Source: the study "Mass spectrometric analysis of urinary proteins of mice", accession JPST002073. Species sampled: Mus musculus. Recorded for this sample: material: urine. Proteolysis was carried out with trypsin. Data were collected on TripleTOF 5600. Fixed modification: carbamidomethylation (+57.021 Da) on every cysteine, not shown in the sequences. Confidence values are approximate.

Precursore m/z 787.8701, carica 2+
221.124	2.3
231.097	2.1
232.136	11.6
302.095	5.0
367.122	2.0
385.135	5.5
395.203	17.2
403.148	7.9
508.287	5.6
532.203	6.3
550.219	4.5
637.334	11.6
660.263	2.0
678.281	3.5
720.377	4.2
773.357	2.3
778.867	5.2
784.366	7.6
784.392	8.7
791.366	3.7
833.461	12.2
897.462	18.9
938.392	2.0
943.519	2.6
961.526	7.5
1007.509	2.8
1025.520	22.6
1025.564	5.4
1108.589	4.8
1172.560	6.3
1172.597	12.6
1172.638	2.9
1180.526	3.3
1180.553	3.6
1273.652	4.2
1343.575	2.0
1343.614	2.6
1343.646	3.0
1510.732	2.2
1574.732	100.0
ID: DGETFQLM(ox)ELYGR (firm, 99%)
Chemical formula: C68H103N17O24S; Theoretical neutral mass: 1573.7083 Da
Peaks accounted for: y3 at 395.203 | y4 at 508.287 | y5 at 637.334 | y6 at 784.366 | y7 at 897.462 | y8 at 1025.520 | y9 at 1172.560 | y10 at 1273.652 | b3 at 302.095 | b4 at 403.148 | b5 at 550.219 | b6 at 678.281 | b7 at 791.366 | b8 at 938.392 | b10 at 1180.526 | b11 at 1343.575 | y7-CH4SO at 833.461 | y8-H2O at 1007.509 | y9-CH4SO at 1108.589 | b4-H2O at 385.135 | b5-H2O at 532.203 | b6-H2O at 660.263 | b7-H2O at 773.357 | precursor-H2O^2 at 778.867 | precursor at 1574.732 | int ET at 231.097